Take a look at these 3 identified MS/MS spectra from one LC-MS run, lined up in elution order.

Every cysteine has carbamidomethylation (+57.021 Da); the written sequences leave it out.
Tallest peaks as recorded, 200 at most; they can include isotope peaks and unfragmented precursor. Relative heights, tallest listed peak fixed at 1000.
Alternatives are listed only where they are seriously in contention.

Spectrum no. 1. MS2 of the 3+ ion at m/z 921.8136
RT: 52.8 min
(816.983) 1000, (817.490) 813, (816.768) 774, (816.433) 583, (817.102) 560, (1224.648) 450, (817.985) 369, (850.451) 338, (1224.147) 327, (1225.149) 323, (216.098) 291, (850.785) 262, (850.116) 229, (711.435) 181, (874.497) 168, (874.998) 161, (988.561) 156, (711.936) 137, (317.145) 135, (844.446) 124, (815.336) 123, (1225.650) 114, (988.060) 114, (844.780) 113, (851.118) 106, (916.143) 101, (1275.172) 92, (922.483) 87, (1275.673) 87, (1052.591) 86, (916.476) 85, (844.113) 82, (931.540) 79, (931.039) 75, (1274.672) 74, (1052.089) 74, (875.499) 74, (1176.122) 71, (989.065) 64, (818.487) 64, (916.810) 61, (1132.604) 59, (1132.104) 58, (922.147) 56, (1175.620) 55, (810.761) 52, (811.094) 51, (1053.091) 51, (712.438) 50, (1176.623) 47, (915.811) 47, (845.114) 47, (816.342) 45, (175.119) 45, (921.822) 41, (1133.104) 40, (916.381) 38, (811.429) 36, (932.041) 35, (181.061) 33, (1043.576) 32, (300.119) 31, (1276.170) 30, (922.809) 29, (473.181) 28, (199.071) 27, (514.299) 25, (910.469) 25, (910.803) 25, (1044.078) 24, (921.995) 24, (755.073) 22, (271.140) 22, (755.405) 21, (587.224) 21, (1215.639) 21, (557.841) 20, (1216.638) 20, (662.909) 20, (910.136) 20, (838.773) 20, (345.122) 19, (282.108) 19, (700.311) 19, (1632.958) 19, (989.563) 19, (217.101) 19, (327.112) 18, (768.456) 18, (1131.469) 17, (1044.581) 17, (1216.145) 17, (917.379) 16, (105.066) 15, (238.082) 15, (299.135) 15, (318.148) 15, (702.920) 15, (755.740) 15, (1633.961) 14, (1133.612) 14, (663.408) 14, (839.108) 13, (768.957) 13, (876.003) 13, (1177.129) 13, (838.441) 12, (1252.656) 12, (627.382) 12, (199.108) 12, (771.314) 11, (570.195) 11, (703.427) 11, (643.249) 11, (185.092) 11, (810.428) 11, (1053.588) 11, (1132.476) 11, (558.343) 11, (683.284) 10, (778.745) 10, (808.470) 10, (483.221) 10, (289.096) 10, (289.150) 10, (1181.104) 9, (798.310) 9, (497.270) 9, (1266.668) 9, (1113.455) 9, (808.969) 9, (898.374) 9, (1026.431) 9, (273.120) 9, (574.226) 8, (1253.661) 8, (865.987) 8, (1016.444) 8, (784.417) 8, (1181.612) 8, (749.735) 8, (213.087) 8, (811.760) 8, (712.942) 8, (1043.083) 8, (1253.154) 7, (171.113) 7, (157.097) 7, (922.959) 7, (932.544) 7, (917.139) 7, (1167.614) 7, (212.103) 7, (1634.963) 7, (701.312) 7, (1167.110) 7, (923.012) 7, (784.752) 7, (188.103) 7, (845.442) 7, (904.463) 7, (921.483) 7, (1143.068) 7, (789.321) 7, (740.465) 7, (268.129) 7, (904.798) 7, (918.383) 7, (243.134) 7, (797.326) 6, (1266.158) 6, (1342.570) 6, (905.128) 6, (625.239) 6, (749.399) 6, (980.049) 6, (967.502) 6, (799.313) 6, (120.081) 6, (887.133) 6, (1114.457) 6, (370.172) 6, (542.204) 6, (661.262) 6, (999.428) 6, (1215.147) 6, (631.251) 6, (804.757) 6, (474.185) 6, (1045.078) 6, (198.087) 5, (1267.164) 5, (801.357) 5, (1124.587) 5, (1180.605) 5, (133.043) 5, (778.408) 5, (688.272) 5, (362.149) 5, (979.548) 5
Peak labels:
175.12: y1
514.30: y4
627.38: y5
740.47: y6
557.84: y9^2
662.91: y11^2
711.44: y12^2
768.46: y13^2
1632.96: y14
816.98: y14^2
874.50: y15^2
931.04: y16^2
988.06: y17^2
1052.09: y18^2
1132.10: y19^2
1175.62: y20^2
1224.15: y21^2
816.43: y21^3
1274.67: y22^2
850.12: y22^3
216.10: b2
317.15: b3
661.26: b6
789.32: b7
1016.44: b9
1131.47: b10
1342.57: b12
497.27: y4-NH3
702.92: y12-NH3^2
808.47: y14-NH3^2
865.99: y15-NH3^2
979.55: y17-NH3^2
1043.08: y18-H2O^2
1043.58: y18-NH3^2
1167.11: y20-NH3^2
1215.15: y21-H2O^2
1215.64: y21-NH3^2
1266.16: y22-NH3^2
198.09: b2-H2O
199.07: b2-NH3
299.14: b3-H2O
300.12: b3-NH3
483.22: b5-H2O
643.25: b6-H2O
771.31: b7-H2O
999.43: b9-NH3
1113.46: b10-H2O
188.10: a2
289.15: a3
915.81: precursor-H2O^3
916.14: precursor-NH3^3
157.10: int. PS-CO
171.11: int. TP-CO
185.09: int. PS
199.11: int. TP
212.10: int. PN
213.09: int. DP
243.13: int. LE
289.10: int. CQ
327.11: int. PSC-H2O
345.12: int. PSC
473.18: int. PSCQ
587.22: int. PSCQN
700.31: int. PSCQNL
120.08: immonium F
133.04: immonium C(cam)
217.10: b2 M+1
318.15: b3 M+1
474.19: int. PSCQ M+1
558.34: y9^2 M+1
663.41: y11^2 M+1
701.31: int. PSCQNL M+1
703.43: y12-NH3^2 M+1
711.94: y12^2 M+1
712.44: y12^2 M+2
712.94: y12^2 M+3
768.96: y13^2 M+1
808.97: y14-NH3^2 M+1
816.77: y21^3 M+1
817.10: y21^3 M+2
817.49: y14^2 M+1
817.99: y14^2 M+2
818.49: y14^2 M+3
850.45: y22^3 M+1
850.79: y22^3 M+2
851.12: y22^3 M+3
875.00: y15^2 M+1
875.50: y15^2 M+2
876.00: y15^2 M+3
916.48: precursor-NH3^3 M+1
916.81: precursor-NH3^3 M+2
917.14: precursor-NH3^3 M+3
931.54: y16^2 M+1
932.04: y16^2 M+2
932.54: y16^2 M+3
980.05: y17-NH3^2 M+1
988.56: y17^2 M+1
989.07: y17^2 M+2
989.56: y17^2 M+3
1044.08: y18-NH3^2 M+1
1044.58: y18-NH3^2 M+2
1045.08: y18-NH3^2 M+3
1052.59: y18^2 M+1
1053.09: y18^2 M+2
1053.59: y18^2 M+3
1114.46: b10-H2O M+1
1132.48: b10 M+1
1132.60: y19^2 M+1
1133.10: y19^2 M+2
1133.61: y19^2 M+3
1167.61: y20-NH3^2 M+1
1176.12: y20^2 M+1
1176.62: y20^2 M+2
1177.13: y20^2 M+3
1216.15: y21-NH3^2 M+1
1216.64: y21-NH3^2 M+2
1224.65: y21^2 M+1
1225.15: y21^2 M+2
1225.65: y21^2 M+3
1266.67: y22-NH3^2 M+1
1267.16: y22-NH3^2 M+2
1275.17: y22^2 M+1
1275.67: y22^2 M+2
1276.17: y22^2 M+3
1633.96: y14 M+1
1634.96: y14 M+2
Call: SQTPSCQNLDPNPPIARFLLPLER
Estimated confidence: 99%
Close rivals: nothing close
Modifications: only the fixed ones
Calculated mass: 2762.4174 Da
Precursor error: +0.6 ppm
Share of listed intensity explained: 87%
Cleavages seen: 17 of 23

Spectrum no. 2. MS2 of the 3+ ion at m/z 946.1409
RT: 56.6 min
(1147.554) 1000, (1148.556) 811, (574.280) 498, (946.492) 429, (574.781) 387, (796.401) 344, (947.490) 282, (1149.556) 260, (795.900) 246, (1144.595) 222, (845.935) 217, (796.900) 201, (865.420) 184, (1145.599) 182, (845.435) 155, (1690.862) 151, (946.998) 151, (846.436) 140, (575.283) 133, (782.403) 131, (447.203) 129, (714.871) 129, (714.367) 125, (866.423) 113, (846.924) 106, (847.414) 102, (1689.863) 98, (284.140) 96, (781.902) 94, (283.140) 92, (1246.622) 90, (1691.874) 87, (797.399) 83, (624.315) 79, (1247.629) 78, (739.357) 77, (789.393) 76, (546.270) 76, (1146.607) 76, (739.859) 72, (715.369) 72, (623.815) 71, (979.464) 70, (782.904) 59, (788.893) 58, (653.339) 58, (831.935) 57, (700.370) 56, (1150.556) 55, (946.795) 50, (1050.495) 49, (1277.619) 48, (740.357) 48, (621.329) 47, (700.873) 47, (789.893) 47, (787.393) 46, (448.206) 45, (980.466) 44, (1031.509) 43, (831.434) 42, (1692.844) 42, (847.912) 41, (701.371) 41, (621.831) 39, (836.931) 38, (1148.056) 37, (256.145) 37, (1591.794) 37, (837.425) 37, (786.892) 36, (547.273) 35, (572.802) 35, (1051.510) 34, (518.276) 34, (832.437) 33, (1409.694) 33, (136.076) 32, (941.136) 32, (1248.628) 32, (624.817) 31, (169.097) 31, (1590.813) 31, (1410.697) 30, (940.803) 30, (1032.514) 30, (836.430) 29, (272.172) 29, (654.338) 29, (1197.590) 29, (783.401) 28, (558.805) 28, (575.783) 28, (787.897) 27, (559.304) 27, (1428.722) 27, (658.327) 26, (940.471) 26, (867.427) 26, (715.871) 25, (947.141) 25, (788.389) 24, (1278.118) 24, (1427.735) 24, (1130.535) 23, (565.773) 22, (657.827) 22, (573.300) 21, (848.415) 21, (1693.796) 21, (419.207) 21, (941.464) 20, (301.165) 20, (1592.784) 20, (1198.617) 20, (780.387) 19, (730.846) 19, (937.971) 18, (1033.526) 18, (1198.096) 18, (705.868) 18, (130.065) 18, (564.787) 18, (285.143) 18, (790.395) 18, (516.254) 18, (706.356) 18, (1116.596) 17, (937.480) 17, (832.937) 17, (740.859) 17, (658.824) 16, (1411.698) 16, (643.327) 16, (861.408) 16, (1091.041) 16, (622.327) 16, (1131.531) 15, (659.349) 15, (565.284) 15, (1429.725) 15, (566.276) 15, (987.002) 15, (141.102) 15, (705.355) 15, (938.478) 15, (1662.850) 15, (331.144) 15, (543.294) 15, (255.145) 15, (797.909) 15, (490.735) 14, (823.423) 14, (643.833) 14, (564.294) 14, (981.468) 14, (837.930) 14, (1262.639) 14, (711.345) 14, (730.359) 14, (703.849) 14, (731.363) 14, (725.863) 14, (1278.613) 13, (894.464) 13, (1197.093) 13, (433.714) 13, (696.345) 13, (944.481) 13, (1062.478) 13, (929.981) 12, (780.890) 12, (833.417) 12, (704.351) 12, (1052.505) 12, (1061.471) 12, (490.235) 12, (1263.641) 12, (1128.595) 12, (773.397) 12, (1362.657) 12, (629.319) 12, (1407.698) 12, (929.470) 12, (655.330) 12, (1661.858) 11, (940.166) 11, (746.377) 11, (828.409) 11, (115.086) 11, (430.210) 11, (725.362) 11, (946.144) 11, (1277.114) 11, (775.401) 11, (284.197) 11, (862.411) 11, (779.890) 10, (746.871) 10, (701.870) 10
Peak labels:
272.17: y2
653.34: y5
865.42: y7
979.46: y8
490.24: y8^2
1050.50: y9
1147.55: y10
574.28: y10^2
1246.62: y11
623.82: y11^2
1409.69: y12
1197.09: y20^2
1277.11: y21^2
284.20: b3
543.29: b5
944.48: b8
1031.51: b9
1144.60: b10
572.80: b10^2
621.33: b11^2
1427.74: b12
714.37: b12^2
795.90: b13^2
1689.86: b14
845.44: b14^2
929.47: b16^2
255.15: y2-NH3
847.41: y7-H2O
1130.54: y10-NH3
565.77: y10-NH3^2
696.35: y12-H2O^2
564.29: b10-NH3^2
786.89: b13-H2O^2
787.39: b13-NH3^2
836.43: b14-H2O^2
1116.60: a10
1661.86: a14
940.47: precursor-NH3^3
946.14: precursor^3
141.10: int. PA-CO
169.10: int. PA
256.15: int. PW-CO
283.14: int. PAN
284.14: int. PW
331.14: int. GLC
430.21: int. GLCV
447.20: int. PWY
546.27: int. PWYV
643.33: int. PWYVP
136.08: immonium Y
285.14: int. PW M+1
448.21: int. PWY M+1
490.74: y8^2 M+1
547.27: int. PWYV M+1
566.28: y10-NH3^2 M+1
573.30: b10^2 M+1
574.78: y10^2 M+1
575.28: y10^2 M+2
575.78: y10^2 M+3
621.83: b11^2 M+1
622.33: b11^2 M+2
624.32: y11^2 M+1
624.82: y11^2 M+2
654.34: y5 M+1
714.87: b12^2 M+1
715.37: b12^2 M+2
715.87: b12^2 M+3
787.90: b13-NH3^2 M+1
796.40: b13^2 M+1
796.90: b13^2 M+2
797.40: b13^2 M+3
836.93: b14-H2O^2 M+1
837.43: b14-H2O^2 M+2
837.93: b14-H2O^2 M+3
845.94: b14^2 M+1
846.44: b14^2 M+2
848.42: y7-H2O M+1
866.42: y7 M+1
867.43: y7 M+2
940.80: precursor-NH3^3 M+1
941.14: precursor-NH3^3 M+2
941.46: precursor-NH3^3 M+3
980.47: y8 M+1
981.47: y8 M+2
1032.51: b9 M+1
1033.53: b9 M+2
1131.53: y10-NH3 M+1
1145.60: b10 M+1
1146.61: b10 M+2
1148.56: y10 M+1
1149.56: y10 M+2
1150.56: y10 M+3
1197.59: y20^2 M+1
1198.10: y20^2 M+2
1247.63: y11 M+1
1248.63: y11 M+2
1410.70: y12 M+1
1411.70: y12 M+2
1662.85: a14 M+1
1690.86: b14 M+1
1691.87: b14 M+2
Call: IGLCVNMRSLPWYVPANPDSFFPR
Estimated confidence: 99%
Close rivals: nothing close
Modifications: only the fixed ones
Calculated mass: 2835.3989 Da
Precursor error: +0.7 ppm
Share of listed intensity explained: 71%
Cleavages seen: 15 of 23

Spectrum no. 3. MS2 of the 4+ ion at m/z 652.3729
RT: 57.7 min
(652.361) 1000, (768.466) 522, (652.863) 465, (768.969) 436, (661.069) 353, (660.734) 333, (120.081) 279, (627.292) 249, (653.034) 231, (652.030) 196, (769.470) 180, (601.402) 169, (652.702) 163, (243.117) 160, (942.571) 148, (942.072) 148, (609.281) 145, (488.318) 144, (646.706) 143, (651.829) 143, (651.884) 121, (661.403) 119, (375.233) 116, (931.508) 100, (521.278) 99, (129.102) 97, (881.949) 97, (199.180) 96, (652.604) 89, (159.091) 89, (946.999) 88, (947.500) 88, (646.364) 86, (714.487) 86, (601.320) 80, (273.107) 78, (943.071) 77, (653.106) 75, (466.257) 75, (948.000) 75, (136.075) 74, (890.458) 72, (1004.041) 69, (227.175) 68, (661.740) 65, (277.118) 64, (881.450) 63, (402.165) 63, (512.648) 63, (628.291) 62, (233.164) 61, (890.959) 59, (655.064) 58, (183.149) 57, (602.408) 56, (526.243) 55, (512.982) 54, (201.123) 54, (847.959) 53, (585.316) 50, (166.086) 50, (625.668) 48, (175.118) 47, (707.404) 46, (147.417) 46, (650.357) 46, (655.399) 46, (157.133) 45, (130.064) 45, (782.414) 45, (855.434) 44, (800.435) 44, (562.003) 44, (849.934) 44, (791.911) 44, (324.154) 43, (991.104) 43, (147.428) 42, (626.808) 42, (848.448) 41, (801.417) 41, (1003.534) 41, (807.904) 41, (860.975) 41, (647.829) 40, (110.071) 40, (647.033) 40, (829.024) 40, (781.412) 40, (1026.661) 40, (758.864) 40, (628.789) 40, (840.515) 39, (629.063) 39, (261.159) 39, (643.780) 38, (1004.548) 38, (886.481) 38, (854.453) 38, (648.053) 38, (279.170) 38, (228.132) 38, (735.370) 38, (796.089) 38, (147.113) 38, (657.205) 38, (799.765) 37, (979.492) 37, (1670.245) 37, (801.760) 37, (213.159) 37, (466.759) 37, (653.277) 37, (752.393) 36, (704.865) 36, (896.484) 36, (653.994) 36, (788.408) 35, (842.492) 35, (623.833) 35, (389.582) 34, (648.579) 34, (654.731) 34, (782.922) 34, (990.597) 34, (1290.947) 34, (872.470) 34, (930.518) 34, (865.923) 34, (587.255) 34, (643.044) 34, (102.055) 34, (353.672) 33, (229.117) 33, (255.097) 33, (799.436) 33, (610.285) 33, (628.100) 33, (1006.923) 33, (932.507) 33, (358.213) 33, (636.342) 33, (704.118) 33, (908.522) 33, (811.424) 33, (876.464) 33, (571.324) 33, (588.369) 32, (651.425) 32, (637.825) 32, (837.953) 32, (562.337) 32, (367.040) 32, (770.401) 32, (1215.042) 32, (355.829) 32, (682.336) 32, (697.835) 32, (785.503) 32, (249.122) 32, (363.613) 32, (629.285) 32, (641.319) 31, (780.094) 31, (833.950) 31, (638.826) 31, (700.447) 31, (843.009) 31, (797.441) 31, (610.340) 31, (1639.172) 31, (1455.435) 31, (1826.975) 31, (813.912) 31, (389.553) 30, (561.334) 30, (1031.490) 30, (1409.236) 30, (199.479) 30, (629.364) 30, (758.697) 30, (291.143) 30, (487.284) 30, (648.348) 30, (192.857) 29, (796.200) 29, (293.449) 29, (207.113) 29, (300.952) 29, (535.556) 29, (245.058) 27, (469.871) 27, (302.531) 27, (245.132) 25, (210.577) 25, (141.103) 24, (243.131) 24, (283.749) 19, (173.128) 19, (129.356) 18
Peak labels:
175.12: y1
375.23: y3
488.32: y4
601.40: y5
714.49: y6
785.50: y14^2
829.02: y15^2
942.07: y17^2
990.60: y18^2
660.73: y18^3
526.24: b5
627.29: b6
890.46: b17^2
947.00: b18^2
1003.53: b19^2
609.28: b6-H2O
353.67: b7-H2O^2
881.45: b17-H2O^2
881.95: b17-NH3^2
324.15: int. PPE
102.06: immonium E
110.07: immonium H
120.08: immonium F
602.41: y5 M+1
610.29: b6-H2O M+1
628.29: b6 M+1
661.07: y18^3 M+1
661.40: y18^3 M+2
661.74: y18^3 M+3
890.96: b17^2 M+1
942.57: y17^2 M+1
943.07: y17^2 M+2
947.50: b18^2 M+1
948.00: b18^2 M+2
991.10: y18^2 M+1
1004.04: b19^2 M+1
1004.55: b19^2 M+2
Call: HSMVATPPESGVLKFPTIIILLSR
Estimated confidence: 90%
Close rivals: nothing close
Modifications: none
Calculated mass: 2605.4666 Da
Precursor error: -1.6 ppm
Share of listed intensity explained: 27%
Cleavages seen: 11 of 23

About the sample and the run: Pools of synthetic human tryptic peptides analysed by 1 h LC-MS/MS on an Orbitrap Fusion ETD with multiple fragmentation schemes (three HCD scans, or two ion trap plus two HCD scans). Sample details: run type: standard. Acquired with HCD fragmentation. The peptides are synthetic standards.